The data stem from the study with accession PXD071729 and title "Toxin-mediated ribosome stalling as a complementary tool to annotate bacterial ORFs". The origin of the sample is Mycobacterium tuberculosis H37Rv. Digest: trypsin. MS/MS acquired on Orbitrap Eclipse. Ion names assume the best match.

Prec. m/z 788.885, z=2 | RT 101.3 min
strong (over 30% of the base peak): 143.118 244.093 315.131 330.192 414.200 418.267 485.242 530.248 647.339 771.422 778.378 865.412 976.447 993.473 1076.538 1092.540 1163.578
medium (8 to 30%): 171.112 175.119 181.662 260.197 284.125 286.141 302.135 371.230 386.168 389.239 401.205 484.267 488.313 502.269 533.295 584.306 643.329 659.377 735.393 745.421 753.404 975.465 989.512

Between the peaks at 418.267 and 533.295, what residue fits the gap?
Here the gap is 115.028, a match for asparagine (N) with deamidation with its residue mass of 115.027.

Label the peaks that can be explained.
418.27 = y4; 533.30 = y5 +N[Deamidated]; 647.34 = y7 +GG; 778.38 = y8 +M; 865.41 = y9 +S; 993.47 = y10 +Q; 1092.54 = y11 +V; 1163.58 = y12 +A; 171.11 = b2 +AV; 286.14 = b3 +D; 414.20 = b4 +Q; 485.24 = b5 +A; 584.31 = b6 +V; 975.47 = y10-H2O; 976.45 = y10-NH3; 143.12 = a2; 244.09 = DQ internal; 315.13 = DQA internal

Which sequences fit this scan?
AVDQAVQSMGGN[Deamidated]GLTK (confidence 98%)

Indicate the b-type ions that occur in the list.
b2, b3, b4, b5 and b6.

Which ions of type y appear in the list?
y4, y5, y7, y8, y9, y10, y11 and y12.